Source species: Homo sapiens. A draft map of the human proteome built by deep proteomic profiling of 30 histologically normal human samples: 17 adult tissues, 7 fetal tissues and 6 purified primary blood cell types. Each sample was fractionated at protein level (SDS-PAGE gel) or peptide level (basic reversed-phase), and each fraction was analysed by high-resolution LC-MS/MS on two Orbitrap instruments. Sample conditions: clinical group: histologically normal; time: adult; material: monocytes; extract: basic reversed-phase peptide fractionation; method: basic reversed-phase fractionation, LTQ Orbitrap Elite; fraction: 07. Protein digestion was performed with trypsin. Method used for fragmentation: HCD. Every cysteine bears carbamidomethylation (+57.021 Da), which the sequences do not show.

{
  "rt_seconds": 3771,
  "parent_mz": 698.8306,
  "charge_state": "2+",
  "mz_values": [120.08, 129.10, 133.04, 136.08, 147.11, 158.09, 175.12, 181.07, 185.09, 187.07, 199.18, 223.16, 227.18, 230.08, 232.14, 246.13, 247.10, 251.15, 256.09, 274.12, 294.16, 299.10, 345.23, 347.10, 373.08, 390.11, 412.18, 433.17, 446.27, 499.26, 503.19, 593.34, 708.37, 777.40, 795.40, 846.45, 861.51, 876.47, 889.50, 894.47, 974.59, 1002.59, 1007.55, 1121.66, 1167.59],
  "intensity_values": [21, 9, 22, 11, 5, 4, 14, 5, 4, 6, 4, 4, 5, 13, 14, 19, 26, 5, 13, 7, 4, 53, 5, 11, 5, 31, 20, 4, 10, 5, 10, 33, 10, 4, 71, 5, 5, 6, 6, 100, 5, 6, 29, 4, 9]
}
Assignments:
ion	m/z
y1	175.12
y2	232.14
y3	345.23
y4	446.27
y5	593.34
y6	708.37
y7	795.40
y8	894.47
y9	1007.55
y10	1167.59
b2	230.08
b3	390.11
b4	503.19
y1-NH3	158.09
y8-H2O	876.47
int(CI-CO)	246.13
int(CI)	274.12
immonium F	120.08
immonium C(cam)	133.04
Best hit: [Carbamyl]-GECIVSDFTIGR - secure
Monoisotopic mass: 1395.6453 Da | Explained intensity: 65% | Cleavages seen: 10 of 11 | From protein: Nuclear pore complex protein Nup98-Nup96 (NUP98, P52948) | Protein positions: 758-769